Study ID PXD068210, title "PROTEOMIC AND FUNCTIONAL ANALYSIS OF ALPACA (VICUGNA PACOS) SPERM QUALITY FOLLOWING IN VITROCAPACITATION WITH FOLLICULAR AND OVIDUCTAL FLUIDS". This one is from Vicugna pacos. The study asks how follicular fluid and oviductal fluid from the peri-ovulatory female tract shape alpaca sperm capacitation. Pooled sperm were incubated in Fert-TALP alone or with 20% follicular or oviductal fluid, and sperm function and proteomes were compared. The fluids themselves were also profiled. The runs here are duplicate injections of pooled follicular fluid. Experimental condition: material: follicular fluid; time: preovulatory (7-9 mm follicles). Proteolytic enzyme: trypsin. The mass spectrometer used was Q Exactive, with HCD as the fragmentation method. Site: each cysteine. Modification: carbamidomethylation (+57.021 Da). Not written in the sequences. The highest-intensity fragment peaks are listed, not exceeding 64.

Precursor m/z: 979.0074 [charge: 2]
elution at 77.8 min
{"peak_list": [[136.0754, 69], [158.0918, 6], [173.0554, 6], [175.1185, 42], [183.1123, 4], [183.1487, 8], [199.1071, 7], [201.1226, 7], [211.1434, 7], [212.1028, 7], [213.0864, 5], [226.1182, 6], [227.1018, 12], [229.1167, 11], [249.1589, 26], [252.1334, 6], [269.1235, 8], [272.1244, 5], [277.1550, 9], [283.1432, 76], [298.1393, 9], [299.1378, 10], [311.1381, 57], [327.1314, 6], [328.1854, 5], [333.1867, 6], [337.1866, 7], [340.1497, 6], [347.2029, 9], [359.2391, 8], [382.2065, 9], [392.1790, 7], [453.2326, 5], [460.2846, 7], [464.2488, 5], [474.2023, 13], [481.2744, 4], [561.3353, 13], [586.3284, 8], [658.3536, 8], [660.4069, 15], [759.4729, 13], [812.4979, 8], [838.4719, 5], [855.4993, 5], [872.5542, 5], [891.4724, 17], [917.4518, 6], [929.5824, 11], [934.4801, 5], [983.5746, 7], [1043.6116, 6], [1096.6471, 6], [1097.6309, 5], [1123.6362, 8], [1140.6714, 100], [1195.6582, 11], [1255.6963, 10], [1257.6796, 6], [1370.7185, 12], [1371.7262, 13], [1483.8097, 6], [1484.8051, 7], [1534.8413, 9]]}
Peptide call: FYYIDDPNGLVVTITAR (99%)
Modifications: none
Molecular formula: C91H137N21O27
Theoretical neutral mass: 1955.9993 Da
Mass error: +0.5 ppm
Intensity explained: 74%
Backbone bonds with an ion: 14 of 16
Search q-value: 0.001
Precursor neutral mass: 1956.000 Da
Peak annotations:
136.0754 imm Y
158.0918 y1-NH3
175.1185 y1
183.1123 int VT-H2O
201.1226 int VT
212.1028 int PN
213.0864 int DP
229.1167 int ID
249.1589 int YI-CO
269.1235 int PNG
277.1550 int YI
283.1432 a2
299.1378 int YY-CO
311.1381 b2
327.1314 int YY
347.2029 y3
382.2065 int PNGL
392.1790 int YID
460.2846 y4
474.2023 b3
481.2744 int PNGLV
561.3353 y5
660.4069 y6
759.4729 y7
872.5542 y8
929.5824 y9
1043.6116 y10
1123.6362 y11-NH3
1140.6714 y11
1255.6963 y12
1370.7185 y13
1371.7262 y13 13C
1483.8097 y14
1484.8051 y14 13C